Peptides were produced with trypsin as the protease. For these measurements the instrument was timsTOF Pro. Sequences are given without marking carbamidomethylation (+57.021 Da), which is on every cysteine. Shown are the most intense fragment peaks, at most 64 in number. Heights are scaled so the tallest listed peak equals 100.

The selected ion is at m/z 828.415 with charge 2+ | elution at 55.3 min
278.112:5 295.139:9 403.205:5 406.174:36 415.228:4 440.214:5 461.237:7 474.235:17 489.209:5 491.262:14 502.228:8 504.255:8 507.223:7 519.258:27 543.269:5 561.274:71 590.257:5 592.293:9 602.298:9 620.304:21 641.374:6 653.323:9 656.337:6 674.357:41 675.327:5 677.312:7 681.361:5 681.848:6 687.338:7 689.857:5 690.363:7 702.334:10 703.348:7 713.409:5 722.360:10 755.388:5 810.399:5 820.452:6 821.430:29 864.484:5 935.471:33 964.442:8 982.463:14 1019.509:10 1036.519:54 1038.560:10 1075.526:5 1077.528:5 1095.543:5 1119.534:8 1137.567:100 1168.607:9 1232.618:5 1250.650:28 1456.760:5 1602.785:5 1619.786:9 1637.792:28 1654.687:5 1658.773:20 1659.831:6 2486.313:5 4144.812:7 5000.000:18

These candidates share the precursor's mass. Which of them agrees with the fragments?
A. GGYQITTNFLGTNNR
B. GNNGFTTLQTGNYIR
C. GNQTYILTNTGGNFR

A; GGYQITTNFLGTNNR. In terms of matched b and y ions, the counts are 16 for A, 0 for B and 1 for C.

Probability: 0.99
Identified fragments: 278.11 (b3); 403.21 (y3); 406.17 (b4); 491.26 (a5); 502.23 (b5-NH3); 504.26 (y4); 519.26 (b5); 543.27 (y5-H2O); 561.27 (y5); 602.30 (b6-H2O); 620.30 (b6); 674.36 (y6); 689.86 (y12²⁺); 690.36 (y12²⁺ M+1); 703.35 (b7-H2O); 821.43 (y7); 935.47 (y8); 982.46 (b9); 1036.52 (y9); 1077.53 (b10-H2O); 1095.54 (b10); 1137.57 (y10); 1250.65 (y11)